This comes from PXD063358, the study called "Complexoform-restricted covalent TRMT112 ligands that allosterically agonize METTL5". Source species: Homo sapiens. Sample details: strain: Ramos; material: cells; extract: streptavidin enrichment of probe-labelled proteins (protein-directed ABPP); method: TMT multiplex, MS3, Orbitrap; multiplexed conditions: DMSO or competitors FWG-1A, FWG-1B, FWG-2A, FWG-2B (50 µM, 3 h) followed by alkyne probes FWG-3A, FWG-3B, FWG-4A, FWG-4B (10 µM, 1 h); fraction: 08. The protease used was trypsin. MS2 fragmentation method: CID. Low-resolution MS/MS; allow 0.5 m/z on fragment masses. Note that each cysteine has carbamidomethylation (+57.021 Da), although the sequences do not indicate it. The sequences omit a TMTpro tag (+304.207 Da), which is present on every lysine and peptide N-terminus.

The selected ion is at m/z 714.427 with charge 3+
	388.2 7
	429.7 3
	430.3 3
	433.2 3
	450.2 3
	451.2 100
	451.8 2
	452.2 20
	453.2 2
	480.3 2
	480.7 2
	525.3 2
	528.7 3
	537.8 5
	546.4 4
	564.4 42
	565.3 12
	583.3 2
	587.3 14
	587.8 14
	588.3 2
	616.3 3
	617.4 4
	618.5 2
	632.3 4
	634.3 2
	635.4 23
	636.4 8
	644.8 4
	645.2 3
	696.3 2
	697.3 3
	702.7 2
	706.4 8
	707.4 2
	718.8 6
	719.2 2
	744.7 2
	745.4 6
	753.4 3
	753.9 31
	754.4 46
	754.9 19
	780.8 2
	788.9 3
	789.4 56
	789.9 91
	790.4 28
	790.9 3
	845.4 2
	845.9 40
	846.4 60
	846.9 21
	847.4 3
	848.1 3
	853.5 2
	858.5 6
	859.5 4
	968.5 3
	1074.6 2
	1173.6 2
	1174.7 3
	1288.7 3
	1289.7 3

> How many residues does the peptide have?
14 residues.

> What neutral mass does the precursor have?
With 1.00728 as the proton mass, (m/z − 1.00728) × 3 = 2140.259 Da.

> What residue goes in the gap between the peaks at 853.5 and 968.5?
Taking the difference yields 115.0, in agreement with aspartate (D), residue mass 115.0.

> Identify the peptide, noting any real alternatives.
VLVEITDVDFAALK
How sure: 99%

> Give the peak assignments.
433.2 is y1-18, 451.2 is y1, 525.3 is y7-18(2+), 528.7 is b7-18(2+), 537.8 is b7(2+), 546.4 is y2-18, 564.4 is y2, 565.3 is y2 M+1, 587.3 is b8(2+), 616.3 is b3, 617.4 is y3-18, 618.5 is y3-18 M+1, 635.4 is y3, 636.4 is y3 M+1, 644.8 is b9(2+), 706.4 is y4, 707.4 is y4 M+1, 745.4 is b4, 754.4 is b11(2+), 789.9 is b12(2+), 846.4 is b13(2+), 853.5 is y5, 858.5 is b5, 859.5 is b5 M+1, 968.5 is y6, 1074.6 is b7, 1173.6 is b8, 1288.7 is b9, 1289.7 is b9 M+1

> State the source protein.
SHC SH2 domain-binding protein 1 (SHCBP1, Q8NEM2), residues 126 to 139.